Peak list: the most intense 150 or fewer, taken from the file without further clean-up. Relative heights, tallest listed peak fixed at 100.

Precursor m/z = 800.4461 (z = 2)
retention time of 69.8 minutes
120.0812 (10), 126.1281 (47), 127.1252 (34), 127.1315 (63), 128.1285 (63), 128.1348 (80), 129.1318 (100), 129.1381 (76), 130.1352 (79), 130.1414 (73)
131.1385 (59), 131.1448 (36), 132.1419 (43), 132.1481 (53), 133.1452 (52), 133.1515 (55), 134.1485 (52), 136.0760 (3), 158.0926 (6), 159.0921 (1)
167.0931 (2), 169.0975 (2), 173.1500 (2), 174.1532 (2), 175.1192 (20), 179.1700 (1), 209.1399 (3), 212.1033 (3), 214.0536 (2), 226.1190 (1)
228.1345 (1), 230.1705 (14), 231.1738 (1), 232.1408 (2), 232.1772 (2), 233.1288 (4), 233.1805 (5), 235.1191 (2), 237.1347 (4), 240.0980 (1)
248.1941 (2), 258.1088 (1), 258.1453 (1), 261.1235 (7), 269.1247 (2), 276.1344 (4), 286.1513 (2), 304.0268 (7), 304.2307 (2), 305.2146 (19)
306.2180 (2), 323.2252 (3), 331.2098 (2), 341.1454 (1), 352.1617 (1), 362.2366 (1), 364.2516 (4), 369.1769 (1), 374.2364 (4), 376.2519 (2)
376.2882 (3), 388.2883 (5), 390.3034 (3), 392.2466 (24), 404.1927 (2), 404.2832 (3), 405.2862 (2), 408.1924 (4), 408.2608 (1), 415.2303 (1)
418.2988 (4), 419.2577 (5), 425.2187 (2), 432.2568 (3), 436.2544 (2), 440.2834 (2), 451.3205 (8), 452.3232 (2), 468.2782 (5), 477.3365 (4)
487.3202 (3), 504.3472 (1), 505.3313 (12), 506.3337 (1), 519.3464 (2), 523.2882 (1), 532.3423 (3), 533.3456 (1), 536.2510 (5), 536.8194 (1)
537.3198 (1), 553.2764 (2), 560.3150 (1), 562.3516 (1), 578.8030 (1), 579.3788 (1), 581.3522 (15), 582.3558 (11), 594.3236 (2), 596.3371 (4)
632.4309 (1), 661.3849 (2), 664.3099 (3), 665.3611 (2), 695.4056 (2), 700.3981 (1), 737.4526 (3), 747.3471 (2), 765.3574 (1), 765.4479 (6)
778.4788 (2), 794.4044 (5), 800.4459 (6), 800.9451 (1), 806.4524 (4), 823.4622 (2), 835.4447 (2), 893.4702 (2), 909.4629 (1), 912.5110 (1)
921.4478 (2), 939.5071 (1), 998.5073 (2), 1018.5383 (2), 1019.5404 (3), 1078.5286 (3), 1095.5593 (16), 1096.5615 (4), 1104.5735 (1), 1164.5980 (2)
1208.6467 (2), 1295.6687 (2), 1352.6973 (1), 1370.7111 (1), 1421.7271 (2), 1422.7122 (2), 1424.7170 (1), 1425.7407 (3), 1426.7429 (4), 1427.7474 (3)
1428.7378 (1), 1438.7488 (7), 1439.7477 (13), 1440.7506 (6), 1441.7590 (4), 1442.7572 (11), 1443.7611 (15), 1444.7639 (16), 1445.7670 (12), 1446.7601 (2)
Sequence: [TMTpro]-SIPYFQQTGVR
Conf.: very high, 99%
Modified residues: a TMTpro tag on the N-terminus | Elemental formula: C67[13C]7H115N17[15N]2O20 | Calculated mass: 1598.8741 Da | Precursor mass error: +2.2 ppm | Matched intensity: 77% | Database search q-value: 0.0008 | Organism: Rattus norvegicus | Precursor neutral mass: 1598.878 Da | Residues the ladder does not order: G9-V10
Peak labels:
| m/z | ion |
|---|---|
| 175.1192 | y1 +R |
| 331.2098 | y3 +GV |
| 432.2568 | y4 +T |
| 560.3150 | y5 +Q |
| 835.4447 | y7 +FQ |
| 998.5073 | y8 +Y |
| 1095.5593 | y9 +P |
| 1208.6467 | y10 +I |
| 392.2466 | b1 +[TMTpro]-S |
| 505.3313 | b2 +I |
| 765.4479 | b4 +PY |
| 912.5110 | b5 +F |
| 158.0926 | y1-NH3 |
| 415.2303 | y4-NH3 |
| 1078.5286 | y9-NH3 |
| 487.3202 | b2-H2O |
| 364.2516 | a1 |
| 477.3365 | a2 |
| 737.4526 | a4 |
| 800.4459 | p^2 |
| 258.1453 | TGV internal |
| 404.1927 | FQQ internal |
| 408.1924 | PYF internal |
| 536.2510 | PYFQ internal |
| 664.3099 | PYFQQ internal |
| 765.3574 | PYFQQT internal |
| 120.0812 | immonium F |
| 136.0760 | immonium Y |
| 305.2146 | whole tag |
| 126.1281 | reporter |
| 127.1252 | reporter |
| 127.1315 | reporter |
| 128.1285 | reporter |
| 128.1348 | reporter |
| 129.1318 | reporter |
| 129.1381 | reporter |
| 130.1352 | reporter |
| 130.1414 | reporter |
| 131.1385 | reporter |
| 131.1448 | reporter |
| 132.1419 | reporter |
| 132.1481 | reporter |
| 133.1452 | reporter |
| 133.1515 | reporter |
| 134.1485 | reporter |
| 306.2180 | whole tag isotope |
| 506.3337 | b2 isotope |
| 800.9451 | p^2 isotope |
| 1096.5615 | y9 isotope |

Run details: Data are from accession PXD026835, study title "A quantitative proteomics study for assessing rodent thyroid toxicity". The analysed material came from Rattus norvegicus. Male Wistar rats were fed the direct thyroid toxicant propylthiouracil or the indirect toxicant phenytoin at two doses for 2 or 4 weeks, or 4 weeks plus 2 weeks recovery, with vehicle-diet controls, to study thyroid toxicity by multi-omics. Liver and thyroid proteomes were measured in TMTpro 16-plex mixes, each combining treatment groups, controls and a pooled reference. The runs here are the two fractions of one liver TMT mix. Tissue lysed in RIPA buffer with inhibitors; SP3 digestion with trypsin; TMTpro 16-plex labelling; two fractions; nano-LC (UltiMate 3000, NanoMate ESI) on Q Exactive HF, top-15 data-dependent acquisition. Experimental condition: strain: Wistar (RjHan:WI), male; material: liver; fraction: 1. The proteins were cleaved with trypsin. The spectra come from Q Exactive HF, and fragmentation was by HCD.